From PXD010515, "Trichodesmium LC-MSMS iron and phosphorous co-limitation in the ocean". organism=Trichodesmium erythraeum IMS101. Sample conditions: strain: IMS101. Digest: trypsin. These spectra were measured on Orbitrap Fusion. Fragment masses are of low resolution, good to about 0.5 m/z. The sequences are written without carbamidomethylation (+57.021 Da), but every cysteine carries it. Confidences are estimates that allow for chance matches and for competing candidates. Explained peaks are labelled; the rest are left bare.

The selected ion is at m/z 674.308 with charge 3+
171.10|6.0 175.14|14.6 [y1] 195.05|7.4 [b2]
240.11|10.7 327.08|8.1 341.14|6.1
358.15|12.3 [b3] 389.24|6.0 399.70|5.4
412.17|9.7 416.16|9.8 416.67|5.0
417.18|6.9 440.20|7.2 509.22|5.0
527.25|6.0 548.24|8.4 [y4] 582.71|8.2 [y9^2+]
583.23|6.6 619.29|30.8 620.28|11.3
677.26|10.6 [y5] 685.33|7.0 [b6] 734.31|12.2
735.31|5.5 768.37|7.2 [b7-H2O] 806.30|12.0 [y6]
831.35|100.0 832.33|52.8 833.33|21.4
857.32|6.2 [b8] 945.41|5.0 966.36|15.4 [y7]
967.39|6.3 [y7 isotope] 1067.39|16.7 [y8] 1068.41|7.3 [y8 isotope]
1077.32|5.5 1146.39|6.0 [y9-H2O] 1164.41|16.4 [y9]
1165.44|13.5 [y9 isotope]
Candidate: GHYLN(+0.98)VTAPTCEEMLER
Conf.: 0.95
Modifications: deamidation on N5; Formula: C85H133N23O30S2; Monoisotopic mass: 2019.9030 Da; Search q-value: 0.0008